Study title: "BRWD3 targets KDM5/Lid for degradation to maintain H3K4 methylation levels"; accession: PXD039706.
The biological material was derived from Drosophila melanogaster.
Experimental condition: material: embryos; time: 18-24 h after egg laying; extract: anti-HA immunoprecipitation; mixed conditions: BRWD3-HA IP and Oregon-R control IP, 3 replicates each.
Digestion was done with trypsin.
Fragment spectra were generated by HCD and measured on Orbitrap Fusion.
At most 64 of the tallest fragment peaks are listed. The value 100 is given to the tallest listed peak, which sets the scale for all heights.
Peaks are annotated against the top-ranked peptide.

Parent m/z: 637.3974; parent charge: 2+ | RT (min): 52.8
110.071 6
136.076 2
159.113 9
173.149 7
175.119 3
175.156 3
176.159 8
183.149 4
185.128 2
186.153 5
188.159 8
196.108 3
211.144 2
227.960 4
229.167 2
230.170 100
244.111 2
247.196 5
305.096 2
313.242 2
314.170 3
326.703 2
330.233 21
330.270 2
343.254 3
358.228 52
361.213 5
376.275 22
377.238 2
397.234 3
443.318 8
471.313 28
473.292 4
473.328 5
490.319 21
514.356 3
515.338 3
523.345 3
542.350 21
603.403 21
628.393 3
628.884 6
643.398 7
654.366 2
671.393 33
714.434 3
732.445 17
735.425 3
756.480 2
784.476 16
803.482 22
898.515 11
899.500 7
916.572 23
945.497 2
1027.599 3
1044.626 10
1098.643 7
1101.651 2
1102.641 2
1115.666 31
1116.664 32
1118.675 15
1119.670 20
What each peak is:
376.275 → y1 +K[TMT6plex]
490.319 → y2 +N
603.403 → y3 +L
732.445 → y4 +E
803.482 → y5 +A
916.572 → y6 +L
358.228 → b1 +[TMT6plex]-Q
471.313 → b2 +L
542.350 → b3 +A
671.393 → b4 +E
784.476 → b5 +L
898.515 → b6 +N
473.292 → y2-NH3
714.434 → y4-H2O
654.366 → b4-NH3
330.233 → a1
443.318 → a2
514.356 → a3
643.398 → a4
756.480 → a5
628.393 → p-H2O²⁺
628.884 → p-NH3²⁺
185.128 → int. LA
314.170 → int. LAE
230.170 → tag ion
Candidate: [TMT6plex]-QLAELNK[TMT6plex] (prob. 0.99)
Theoretical neutral mass: 1272.7807 Da
Cleavages seen: 6 of 6
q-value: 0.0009
Protein match: E2 ubiquitin-conjugating enzyme (BcDNA:RE63412, Q8SYG3)
Residues: 13-19
Organism: Drosophila melanogaster
Observed mass: 1272.780 Da